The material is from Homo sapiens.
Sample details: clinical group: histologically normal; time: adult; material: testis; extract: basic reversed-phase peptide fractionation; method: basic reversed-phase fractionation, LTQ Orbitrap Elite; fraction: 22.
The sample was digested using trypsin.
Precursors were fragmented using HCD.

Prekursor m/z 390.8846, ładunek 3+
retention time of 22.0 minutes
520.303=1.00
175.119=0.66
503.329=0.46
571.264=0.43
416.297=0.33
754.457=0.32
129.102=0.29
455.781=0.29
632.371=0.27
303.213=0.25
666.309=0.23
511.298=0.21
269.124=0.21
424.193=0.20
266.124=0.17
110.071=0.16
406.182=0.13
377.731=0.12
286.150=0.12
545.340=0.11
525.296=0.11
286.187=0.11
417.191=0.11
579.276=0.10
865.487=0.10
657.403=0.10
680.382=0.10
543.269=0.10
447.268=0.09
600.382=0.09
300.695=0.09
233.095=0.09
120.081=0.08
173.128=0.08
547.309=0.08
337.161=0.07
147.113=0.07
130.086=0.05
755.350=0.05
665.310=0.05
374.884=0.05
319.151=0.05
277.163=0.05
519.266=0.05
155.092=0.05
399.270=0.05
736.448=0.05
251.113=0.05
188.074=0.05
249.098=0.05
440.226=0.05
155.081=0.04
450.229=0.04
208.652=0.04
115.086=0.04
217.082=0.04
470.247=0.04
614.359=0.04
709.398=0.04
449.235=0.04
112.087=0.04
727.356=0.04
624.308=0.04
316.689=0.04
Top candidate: MERPGPSLKR
Certainty: near certain, 99%
Modifications: none
Elemental formula: C49H87N17O14S
Calculated mass: 1169.6339 Da
Precursor error: -1.7 ppm
Share of listed intensity explained: 61%
Bonds covered: 9 of 9
From protein: Inositol-3-phosphate synthase 1 (ISYNA1, Q9NPH2)
Taxon: Homo sapiens
Measured neutral mass: 1169.632 Da
Stretches of unproven order: none
Fragment ions:
112.087 imm(R-NH3)
155.081 int(PG)
175.119 y1
208.652 y3^2
233.095 a2
286.150 int(ER)
286.187 y2-NH3
300.695 y5^2
303.213 y2
377.731 y7^2
399.270 y3-NH3
416.297 y3
417.191 b3
440.226 int(ERPG)
447.268 y8-NH3^2
455.781 y8^2
503.329 y4
511.298 y9-H2O^2
520.303 y9^2
543.269 a5
571.264 b5
600.382 y5
657.403 y6
727.356 a7
736.448 y7-H2O
754.457 y7
755.350 b7